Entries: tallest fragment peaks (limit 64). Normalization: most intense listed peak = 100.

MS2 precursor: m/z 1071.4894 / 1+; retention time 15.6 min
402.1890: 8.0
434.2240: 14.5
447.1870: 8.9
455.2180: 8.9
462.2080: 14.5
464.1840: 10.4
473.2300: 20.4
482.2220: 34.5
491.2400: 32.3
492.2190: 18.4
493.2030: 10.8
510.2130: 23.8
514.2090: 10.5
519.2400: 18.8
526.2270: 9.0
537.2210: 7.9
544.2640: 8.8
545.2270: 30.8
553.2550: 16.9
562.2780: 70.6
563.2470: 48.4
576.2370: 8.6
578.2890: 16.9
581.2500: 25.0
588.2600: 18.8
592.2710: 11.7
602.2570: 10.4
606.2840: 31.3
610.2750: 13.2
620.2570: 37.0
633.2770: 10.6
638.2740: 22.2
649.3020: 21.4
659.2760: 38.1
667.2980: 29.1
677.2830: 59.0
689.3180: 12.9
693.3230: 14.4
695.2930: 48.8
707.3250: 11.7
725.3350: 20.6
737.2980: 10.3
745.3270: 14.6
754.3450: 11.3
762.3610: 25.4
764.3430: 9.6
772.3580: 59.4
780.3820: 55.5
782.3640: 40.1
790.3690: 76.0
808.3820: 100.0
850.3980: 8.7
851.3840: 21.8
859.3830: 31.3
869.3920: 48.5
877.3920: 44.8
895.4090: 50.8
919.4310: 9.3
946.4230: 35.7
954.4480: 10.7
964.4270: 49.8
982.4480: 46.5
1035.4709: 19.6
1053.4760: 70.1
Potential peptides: {"TTSGYAGGLSSA": "99%"}
Modified residues: none
Formula: C44H70N12O19
Monoisotopic mass: 1070.4880 Da
Precursor error: -5.5 ppm
Cleavages seen: 10 of 11
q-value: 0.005
Protein: Keratin, type II cytoskeletal 8 (KRT8, P05787)
Precursor neutral mass: 1070.482 Da
Stretches of unproven order: none
Fragment annotation: 434.2240 (y5), 491.2400 (y6), 562.2780 (y7), 725.3350 (y8), 782.3640 (y9), 869.3920 (y10), 510.2130 (b5), 581.2500 (b6), 638.2740 (b7), 695.2930 (b8), 808.3820 (b9), 895.4090 (b10), 982.4480 (b11), 473.2300 (y6-H2O), 544.2640 (y7-H2O), 707.3250 (y8-H2O), 764.3430 (y9-H2O), 851.3840 (y10-H2O), 563.2470 (b6-H2O), 620.2570 (b7-H2O), 677.2830 (b8-H2O), 790.3690 (b9-H2O), 877.3920 (b10-H2O), 964.4270 (b11-H2O), 482.2220 (a5), 553.2550 (a6), 610.2750 (a7), 667.2980 (a8), 780.3820 (a9), 954.4480 (a11), 1053.4760 (p-H2O)

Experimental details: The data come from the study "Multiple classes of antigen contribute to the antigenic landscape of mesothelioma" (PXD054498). Sample organism: Homo sapiens. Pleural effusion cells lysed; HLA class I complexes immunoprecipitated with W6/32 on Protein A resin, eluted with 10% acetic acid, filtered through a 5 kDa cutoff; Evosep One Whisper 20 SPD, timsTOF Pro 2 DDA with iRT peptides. Experimental condition: material: pleural effusion cells; clinical group: epithelioid malignant pleural mesothelioma; extract: HLA class I peptides (W6/32 immunoprecipitation). The peptides went into the measurement without being digested by a protease. Acquisition was done on Bruker Daltonics timsTOF series.